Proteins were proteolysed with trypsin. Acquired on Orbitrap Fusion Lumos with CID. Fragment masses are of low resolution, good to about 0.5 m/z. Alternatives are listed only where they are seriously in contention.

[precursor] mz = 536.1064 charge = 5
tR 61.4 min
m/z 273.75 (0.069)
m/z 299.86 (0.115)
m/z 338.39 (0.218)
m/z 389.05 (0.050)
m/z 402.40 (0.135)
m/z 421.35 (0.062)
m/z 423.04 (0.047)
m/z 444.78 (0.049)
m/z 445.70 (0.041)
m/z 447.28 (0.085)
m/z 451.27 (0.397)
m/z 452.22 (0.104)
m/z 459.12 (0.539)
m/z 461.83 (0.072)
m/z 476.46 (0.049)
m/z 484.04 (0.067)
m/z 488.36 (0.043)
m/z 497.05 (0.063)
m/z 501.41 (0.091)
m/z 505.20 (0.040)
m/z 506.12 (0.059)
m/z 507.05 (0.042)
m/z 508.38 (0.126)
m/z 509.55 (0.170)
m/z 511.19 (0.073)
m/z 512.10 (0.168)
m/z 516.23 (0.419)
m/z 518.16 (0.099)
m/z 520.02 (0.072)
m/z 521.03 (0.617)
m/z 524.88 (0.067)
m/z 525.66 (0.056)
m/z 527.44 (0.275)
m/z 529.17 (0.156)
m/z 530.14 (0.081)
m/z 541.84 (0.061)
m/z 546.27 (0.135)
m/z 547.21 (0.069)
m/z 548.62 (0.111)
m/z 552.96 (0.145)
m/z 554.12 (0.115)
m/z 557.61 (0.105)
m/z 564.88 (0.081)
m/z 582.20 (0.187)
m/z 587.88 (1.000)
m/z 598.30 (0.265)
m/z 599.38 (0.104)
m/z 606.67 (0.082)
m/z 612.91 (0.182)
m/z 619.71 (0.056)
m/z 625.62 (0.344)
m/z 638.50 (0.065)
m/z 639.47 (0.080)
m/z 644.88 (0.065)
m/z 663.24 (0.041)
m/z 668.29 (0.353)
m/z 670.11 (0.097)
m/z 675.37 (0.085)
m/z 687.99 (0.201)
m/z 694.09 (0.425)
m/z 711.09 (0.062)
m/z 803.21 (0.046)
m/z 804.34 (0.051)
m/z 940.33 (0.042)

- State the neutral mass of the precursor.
  It is 2675.496 Da, since (m/z − 1.00728) × 5 gives that value.

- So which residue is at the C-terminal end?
  Residue: lysine (K).

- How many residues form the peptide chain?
  15 residues in total.

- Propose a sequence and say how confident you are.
  [TMTpro]-AAVEQLTEEQK[TMTpro]NEFK[TMTpro] - confident, 99%

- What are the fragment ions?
  y(9)^3: 587.88
y(1): 451.27
y(11)^3: 668.29
y(10)^3: 625.62
y(2): 598.30
b(7)^2: 509.55
b(3): 546.27
y(2)^2: 299.86
y(1) isotope: 452.22
y(2) isotope: 599.38
a(3): 518.16
b(4): 675.37
b(2): 447.28
b(8)-H2O^2: 564.88
b(9)^2: 638.50

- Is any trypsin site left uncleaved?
  Cleavage did not occur after K11; the total is 1.

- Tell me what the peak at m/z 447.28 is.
  The identity of the m/z 447.28 peak is b(2): the first 2 residues (AA), charge 1+.

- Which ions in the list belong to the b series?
  b2, b3, b4, b7 and b9.

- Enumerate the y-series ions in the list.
  y1, y2, y9, y10 and y11.